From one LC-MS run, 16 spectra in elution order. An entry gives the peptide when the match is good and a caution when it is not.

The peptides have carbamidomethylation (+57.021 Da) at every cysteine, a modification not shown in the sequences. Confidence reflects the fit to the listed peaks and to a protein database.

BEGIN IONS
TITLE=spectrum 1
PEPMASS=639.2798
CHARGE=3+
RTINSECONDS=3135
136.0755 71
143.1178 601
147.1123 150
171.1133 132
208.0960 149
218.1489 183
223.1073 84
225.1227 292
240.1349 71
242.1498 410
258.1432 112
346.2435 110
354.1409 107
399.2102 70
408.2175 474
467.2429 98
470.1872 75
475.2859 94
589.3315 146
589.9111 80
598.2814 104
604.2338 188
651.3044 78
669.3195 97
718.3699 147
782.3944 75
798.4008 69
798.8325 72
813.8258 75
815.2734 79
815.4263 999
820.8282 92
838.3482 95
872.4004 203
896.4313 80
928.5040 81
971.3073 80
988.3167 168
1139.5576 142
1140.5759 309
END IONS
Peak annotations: 147.11: y1, 218.15: y2, 225.12: b2-17, 240.13: int. EK-18, 242.15: b2, 258.14: int. EK, 346.24: y3, 399.21: y7-18(2+), 408.22: y7(2+), 470.19: int. PENE, 475.29: y4, 589.33: y5, 598.28: int. PENEK, 669.32: int. PENEKA, 718.37: y6, 798.40: y7-17, 815.43: y7, 928.50: y8, 988.32: b9
Match: LQSGSGFEELPENEKAK with an iron(III) ion in place of three protons (+52.911 Da) (unlocalised)
Match confidence: 90%
Close rivals: none

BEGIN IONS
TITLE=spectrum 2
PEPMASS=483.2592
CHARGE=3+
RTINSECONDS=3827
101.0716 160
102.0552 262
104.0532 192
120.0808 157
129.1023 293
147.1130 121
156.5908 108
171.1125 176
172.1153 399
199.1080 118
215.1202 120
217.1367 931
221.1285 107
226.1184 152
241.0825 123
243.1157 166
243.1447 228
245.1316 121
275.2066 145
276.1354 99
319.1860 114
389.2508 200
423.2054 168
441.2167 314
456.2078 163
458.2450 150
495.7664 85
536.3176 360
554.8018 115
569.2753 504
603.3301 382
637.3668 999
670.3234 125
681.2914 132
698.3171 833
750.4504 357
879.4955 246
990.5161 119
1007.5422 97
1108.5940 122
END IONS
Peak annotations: none
Match: no reliable match

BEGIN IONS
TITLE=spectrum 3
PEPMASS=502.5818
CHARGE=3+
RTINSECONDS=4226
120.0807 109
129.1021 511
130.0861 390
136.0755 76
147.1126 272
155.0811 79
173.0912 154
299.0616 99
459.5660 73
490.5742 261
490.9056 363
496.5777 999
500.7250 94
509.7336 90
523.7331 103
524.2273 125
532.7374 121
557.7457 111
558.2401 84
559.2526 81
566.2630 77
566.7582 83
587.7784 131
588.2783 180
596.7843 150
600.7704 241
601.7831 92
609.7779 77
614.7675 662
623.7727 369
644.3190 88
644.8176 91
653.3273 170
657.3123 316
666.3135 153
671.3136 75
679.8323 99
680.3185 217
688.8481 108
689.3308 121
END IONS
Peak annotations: 120.08: immonium F, 129.10: y1-18, 130.09: y1-17, 136.08: immonium Y, 147.11: y1, 173.09: a2, 459.57: y11(3+), 496.58: precursor-18(3+), 500.73: b8-18(2+), 509.73: b8(2+), 523.73: y8-18(2+), 524.23: y8-17(2+), 532.74: y8(2+), 557.75: b9-18(2+), 558.24: b9-17(2+), 566.76: b9(2+), 587.78: y9-18(2+), 588.28: y9-17(2+), 596.78: y9(2+), 614.77: b10-18(2+), 623.77: b10(2+), 644.32: y10-18(2+), 644.82: y10-17(2+), 653.33: y10(2+), 671.31: b11-18(2+), 679.83: y11-18(2+), 680.32: b11(2+), 688.85: y11(2+)
Match: EAIKYFVENNIK and a calcium ion in place of two protons (+37.947 Da), position not fixed by the fragments
Match confidence: 90%
Close rivals: none

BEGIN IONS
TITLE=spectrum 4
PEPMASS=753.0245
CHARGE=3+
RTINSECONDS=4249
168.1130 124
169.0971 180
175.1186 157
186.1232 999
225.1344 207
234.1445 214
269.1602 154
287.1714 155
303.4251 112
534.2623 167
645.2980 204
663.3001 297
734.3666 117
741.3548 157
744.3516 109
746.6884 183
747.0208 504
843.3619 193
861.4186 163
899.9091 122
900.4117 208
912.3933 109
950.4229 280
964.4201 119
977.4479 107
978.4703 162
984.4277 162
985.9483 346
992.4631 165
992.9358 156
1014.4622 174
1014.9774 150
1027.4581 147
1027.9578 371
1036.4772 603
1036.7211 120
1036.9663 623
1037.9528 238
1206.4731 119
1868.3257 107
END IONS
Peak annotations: 168.11: b2-18, 169.10: b2-17, 186.12: b2, 234.14: y2, 269.16: b3-18, 287.17: b3, 534.26: y4, 747.02: precursor-18(3+), 843.36: y13(2+), 899.91: y14(2+), 900.41: y7, 950.42: y15(2+), 977.45: y16-17(2+), 985.95: y16(2+), 1014.46: y8, 1027.46: y17-18(2+), 1027.96: y17-17(2+), 1036.48: y17(2+)
Match: GKTATIYMTFENSKEWNSK with a sodium ion in place of a proton (+21.982 Da) (unlocalised)
Match confidence: 90%
Close rivals: none

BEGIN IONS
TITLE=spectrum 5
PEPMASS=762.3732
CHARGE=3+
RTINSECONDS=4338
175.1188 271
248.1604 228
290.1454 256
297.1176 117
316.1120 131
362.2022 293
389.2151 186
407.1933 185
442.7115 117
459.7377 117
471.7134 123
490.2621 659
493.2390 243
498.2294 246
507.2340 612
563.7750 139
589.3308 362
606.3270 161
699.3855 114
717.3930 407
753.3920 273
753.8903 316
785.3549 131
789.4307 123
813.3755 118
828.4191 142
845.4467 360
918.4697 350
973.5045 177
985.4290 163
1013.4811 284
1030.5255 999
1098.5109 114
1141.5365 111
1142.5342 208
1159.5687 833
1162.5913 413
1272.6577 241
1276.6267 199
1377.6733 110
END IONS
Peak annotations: 175.12: y1, 290.15: y2, 389.22: y3, 407.19: b7(2+), 471.71: b8(2+), 490.26: y4, 498.23: b9-18(2+), 507.23: b9(2+), 563.78: b10(2+), 589.33: y5, 717.39: y6, 813.38: b7, 828.42: y7-17, 845.45: y7, 973.50: y8, 1030.53: y9, 1142.53: y10-17, 1159.57: y10, 1272.66: y11
Match: M(ox)KEPTLD(-h2o)EAIEGQQQVTVDR
Match confidence: 35%
Close rivals: M(ox)KE(-h2o)PTLDEAIEGQQQVTVDR (prob. 30%); M(ox)KEPT(-h2o)LDEAIEGQQQVTVDR (prob. 20%)
Positional isomers that this scan does not fully resolve.

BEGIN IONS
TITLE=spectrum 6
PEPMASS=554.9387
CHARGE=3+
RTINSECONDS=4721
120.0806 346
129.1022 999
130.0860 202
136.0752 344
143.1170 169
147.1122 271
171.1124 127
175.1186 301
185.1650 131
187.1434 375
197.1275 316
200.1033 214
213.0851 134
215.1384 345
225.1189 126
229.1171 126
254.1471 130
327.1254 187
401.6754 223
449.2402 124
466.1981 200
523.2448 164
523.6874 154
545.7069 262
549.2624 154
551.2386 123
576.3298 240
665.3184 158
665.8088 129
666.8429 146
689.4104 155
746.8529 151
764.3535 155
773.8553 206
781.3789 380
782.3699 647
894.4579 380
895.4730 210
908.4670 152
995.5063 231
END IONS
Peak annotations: 129.10: y1-18, 130.09: y1-17, 143.12: a2, 147.11: y1, 171.11: b2, 225.12: y4(2+), 401.68: b7(2+), 449.24: y4, 466.20: b8(2+), 549.26: precursor-17(3+), 551.24: b10(2+), 746.85: y13(2+), 773.86: y14-17(2+), 782.37: y14(2+)
Match: VAEHVLDEIGITSNK with a calcium ion in place of two protons (+37.947 Da) (unlocalised)
Match confidence: 90%
Close rivals: none

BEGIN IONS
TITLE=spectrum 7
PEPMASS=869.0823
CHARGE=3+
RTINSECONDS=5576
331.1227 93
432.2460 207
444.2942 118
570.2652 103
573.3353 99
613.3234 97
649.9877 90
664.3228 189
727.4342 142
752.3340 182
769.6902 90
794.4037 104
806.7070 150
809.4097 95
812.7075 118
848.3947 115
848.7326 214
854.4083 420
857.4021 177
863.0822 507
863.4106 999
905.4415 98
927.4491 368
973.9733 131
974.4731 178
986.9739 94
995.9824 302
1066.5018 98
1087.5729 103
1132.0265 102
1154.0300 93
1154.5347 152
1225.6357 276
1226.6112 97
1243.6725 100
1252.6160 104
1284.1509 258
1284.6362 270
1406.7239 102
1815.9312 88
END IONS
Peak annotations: none
Match: no peptide assigned

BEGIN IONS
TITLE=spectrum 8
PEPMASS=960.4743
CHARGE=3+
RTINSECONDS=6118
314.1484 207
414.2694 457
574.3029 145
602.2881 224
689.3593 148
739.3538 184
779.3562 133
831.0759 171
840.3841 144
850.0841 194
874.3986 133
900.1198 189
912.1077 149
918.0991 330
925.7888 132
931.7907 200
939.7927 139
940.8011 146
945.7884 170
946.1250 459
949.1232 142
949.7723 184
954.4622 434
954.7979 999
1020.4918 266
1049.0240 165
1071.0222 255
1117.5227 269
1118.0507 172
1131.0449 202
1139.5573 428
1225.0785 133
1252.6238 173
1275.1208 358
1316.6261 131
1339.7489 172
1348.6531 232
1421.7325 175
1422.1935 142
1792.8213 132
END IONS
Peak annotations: 314.15: b3-18, 414.27: y4, 602.29: b7, 739.35: b8, 840.38: b9, 850.08: y25(3+), 954.46: precursor-18(3+), 954.80: precursor-17(3+), 1020.49: y19(2+), 1071.02: y20(2+), 1131.04: y21-17(2+), 1139.56: y21(2+), 1225.08: b24-17(2+), 1316.63: b13, 1339.75: y13
Match: SPFGGGVHTPELHADSLEGLVAQQPGLK, carrying a potassium ion in place of a proton (+37.956 Da) at an undetermined site
Match confidence: 40%
Close rivals: none

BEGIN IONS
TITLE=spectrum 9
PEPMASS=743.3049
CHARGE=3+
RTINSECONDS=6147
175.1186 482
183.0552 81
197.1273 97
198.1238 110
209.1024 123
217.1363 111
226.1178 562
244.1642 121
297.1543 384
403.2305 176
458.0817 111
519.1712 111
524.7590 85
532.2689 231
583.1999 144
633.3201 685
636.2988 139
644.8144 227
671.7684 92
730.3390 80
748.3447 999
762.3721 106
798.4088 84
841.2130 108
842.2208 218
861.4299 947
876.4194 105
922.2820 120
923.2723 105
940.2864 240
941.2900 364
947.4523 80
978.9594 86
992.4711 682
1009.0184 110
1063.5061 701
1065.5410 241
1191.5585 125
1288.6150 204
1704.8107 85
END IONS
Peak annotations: 175.12: y1, 197.13: int. VP, 198.12: int. PQ-28, 226.12: int. PQ, 297.15: int. PQA, 403.23: y3, 532.27: y4, 633.32: y5, 636.30: y11-17(2+), 644.81: y11(2+), 730.34: y6-18, 748.34: y6, 841.21: b8, 861.43: y7, 922.28: b9-18, 940.29: b9, 992.47: y8, 1063.51: y9, 1191.56: y10, 1288.62: y11
Match: ASENAEADVPQAMIDTELDR with an iron(III) ion in place of three protons (+52.911 Da); the site is not settled
Match confidence: 90%
Close rivals: none

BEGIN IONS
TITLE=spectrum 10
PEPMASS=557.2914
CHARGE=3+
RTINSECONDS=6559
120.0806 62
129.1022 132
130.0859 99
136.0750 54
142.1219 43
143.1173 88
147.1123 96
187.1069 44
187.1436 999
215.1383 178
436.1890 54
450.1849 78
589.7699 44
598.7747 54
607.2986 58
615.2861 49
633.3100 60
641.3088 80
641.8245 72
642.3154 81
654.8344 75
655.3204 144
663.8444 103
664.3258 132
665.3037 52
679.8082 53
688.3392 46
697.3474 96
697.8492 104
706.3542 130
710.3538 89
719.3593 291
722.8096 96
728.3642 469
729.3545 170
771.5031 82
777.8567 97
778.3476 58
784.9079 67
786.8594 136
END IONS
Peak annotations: 129.10: y1-18, 130.09: y1-17, 147.11: y1, 187.14: a2, 215.14: b2, 607.30: y11(2+), 654.83: y12-18(2+), 663.84: y12(2+), 719.36: y13-18(2+), 728.36: y13(2+), 771.50: y7, 784.91: y14(2+)
Match: TIELSTSEPISLLTK + a calcium ion in place of two protons (+37.947 Da) (site open)
Match confidence: 40%
Close rivals: none

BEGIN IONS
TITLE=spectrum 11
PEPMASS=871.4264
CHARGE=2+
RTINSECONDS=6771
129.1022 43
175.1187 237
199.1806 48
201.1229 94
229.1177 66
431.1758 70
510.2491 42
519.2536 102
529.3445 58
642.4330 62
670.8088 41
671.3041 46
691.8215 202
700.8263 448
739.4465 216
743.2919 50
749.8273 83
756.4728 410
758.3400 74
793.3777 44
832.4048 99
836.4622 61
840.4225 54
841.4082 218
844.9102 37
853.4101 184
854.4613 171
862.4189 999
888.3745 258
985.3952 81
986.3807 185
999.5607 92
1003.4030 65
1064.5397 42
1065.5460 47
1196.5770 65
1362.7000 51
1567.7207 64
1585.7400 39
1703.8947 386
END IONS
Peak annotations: 175.12: y1, 199.18: a2, 529.34: y5, 642.43: y6, 739.45: y7-17, 743.29: b6, 749.83: y14-17(2+), 756.47: y7, 758.34: y14(2+), 862.42: precursor-18(2+), 986.38: b9, 999.56: y10, 1362.70: y13, 1567.72: b15
Match: LLDYAEAGDNIGALLR and a calcium ion in place of two protons (+37.947 Da), position not fixed by the fragments
Match confidence: 40%
Close rivals: none

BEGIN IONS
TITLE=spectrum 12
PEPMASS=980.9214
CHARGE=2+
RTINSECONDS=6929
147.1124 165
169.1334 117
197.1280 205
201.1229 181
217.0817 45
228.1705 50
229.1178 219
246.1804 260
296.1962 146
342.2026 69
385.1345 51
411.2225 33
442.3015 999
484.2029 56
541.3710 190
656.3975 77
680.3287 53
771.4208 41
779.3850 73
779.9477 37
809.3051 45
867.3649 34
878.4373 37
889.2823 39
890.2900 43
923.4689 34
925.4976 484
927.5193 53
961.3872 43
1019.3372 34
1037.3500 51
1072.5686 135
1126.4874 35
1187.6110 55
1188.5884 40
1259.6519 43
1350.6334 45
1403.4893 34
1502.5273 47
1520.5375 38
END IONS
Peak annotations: 147.11: y1, 169.13: int. VP-28, 197.13: int. VP, 201.12: a2, 228.17: y2-18, 229.12: b2, 246.18: y2, 296.20: int. VPV, 342.20: b3, 385.13: int. PGDD, 411.22: b4-18, 442.30: y4, 484.20: int. PGDDV, 541.37: y5, 656.40: y6, 771.42: y7, 889.28: b7, 890.29: b7 isotope, 925.50: y9, 1072.57: y10
Match: DLLSEYDFPGDDVPVVK plus an iron(III) ion in place of three protons (+52.911 Da), site not determined
Match confidence: 90%
Close rivals: none

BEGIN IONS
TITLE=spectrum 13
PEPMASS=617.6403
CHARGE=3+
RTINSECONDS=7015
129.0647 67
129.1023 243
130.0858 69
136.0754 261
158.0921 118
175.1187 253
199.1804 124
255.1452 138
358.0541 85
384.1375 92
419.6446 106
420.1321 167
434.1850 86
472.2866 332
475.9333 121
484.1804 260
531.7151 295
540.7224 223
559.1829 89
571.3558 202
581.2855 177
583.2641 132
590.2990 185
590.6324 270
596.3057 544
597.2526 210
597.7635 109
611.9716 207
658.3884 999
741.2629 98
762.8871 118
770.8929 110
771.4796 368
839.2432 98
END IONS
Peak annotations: 136.08: immonium Y, 158.09: y1-17, 175.12: y1, 255.15: y2-17, 472.29: y4, 484.18: b7(2+), 531.72: b8-18(2+), 540.72: b8(2+), 571.36: y5, 596.31: precursor-64(3+), 658.39: y6
Match: M(ox)YDFLDKLISVSLPR plus a calcium ion in place of two protons (+37.947 Da), site not determined
Match confidence: 90%
Close rivals: none

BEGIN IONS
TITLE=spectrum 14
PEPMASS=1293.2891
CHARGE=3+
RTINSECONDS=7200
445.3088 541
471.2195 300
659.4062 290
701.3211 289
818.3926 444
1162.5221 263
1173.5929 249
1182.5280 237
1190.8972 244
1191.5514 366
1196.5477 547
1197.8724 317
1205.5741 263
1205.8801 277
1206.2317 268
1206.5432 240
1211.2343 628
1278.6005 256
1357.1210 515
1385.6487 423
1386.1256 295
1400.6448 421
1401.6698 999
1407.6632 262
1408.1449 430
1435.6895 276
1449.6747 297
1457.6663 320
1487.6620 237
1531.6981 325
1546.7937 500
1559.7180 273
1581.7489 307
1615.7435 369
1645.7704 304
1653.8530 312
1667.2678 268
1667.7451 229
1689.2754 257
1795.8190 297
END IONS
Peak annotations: 445.31: y4, 471.22: y8(2+), 659.41: y6, 818.39: b9, 1211.23: y35(3+), 1357.12: y25(2+), 1407.66: y26(2+), 1487.66: y13
Match: FVPSASGATFVTPNPATGETLMTLFEAQAEDVDKAVK with a calcium ion in place of two protons (+37.947 Da); the site is not settled
Match confidence: 40%
Close rivals: none

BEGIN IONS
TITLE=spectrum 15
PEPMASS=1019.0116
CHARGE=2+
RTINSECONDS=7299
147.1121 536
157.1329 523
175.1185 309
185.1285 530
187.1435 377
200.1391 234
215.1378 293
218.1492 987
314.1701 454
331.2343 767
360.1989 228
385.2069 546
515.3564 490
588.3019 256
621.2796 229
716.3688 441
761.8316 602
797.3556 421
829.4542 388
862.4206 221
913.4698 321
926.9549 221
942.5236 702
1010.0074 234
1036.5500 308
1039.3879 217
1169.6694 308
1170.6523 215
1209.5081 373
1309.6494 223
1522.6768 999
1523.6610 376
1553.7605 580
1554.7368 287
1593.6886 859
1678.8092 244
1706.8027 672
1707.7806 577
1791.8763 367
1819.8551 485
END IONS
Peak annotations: 147.11: y1, 157.13: a2, 185.13: b2, 200.14: y2-18, 218.15: y2, 314.17: b3, 331.23: y3, 385.21: b4, 515.36: y5, 621.28: b6, 862.42: y16(2+), 926.95: y17(2+), 1010.01: precursor-18(2+), 1209.51: b11, 1522.68: b14, 1553.76: y14, 1593.69: b15, 1706.80: b16, 1791.88: a17, 1819.86: b17
Match: AIEAVDECLGEVVDAIIAK, carrying a sodium ion in place of a proton (+21.982 Da) at an undetermined site
Match confidence: 90%
Close rivals: none

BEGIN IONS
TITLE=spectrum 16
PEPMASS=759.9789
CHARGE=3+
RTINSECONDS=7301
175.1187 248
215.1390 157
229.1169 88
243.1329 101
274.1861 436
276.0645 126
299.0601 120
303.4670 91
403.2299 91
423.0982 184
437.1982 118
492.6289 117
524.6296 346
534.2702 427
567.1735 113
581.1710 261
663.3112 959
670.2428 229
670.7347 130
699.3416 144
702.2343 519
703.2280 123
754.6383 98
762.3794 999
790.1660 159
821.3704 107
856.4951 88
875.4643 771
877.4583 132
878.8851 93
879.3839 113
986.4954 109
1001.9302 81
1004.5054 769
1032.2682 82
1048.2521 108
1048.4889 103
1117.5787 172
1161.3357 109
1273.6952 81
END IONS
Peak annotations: 175.12: y1, 215.14: int. EL-28, 229.12: int. VE, 243.13: int. EL, 274.19: y2, 276.06: b2, 403.23: y3, 423.10: b3, 534.27: y4, 663.31: y5, 762.38: y6, 790.17: b6, 821.37: y13(2+), 875.46: y7, 878.89: y14(2+), 879.38: y14(2+) isotope, 986.50: y8-18, 1001.93: y16(2+), 1004.51: y8, 1048.25: b8, 1117.58: y9, 1161.34: b9
Match: CDM(ox)VDDEELLELVEMEVR with a calcium ion in place of two protons (+37.947 Da); the site is not settled
Match confidence: 90%
Close rivals: none

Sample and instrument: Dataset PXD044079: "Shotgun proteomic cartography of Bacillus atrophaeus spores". Derived from Bacillus atrophaeus ATCC 9372. Recorded for this sample: strain: ATCC 9372; material: spores; extract: SDS-PAGE single band, trypsin digest. Protease used: trypsin. Run on Q Exactive HF.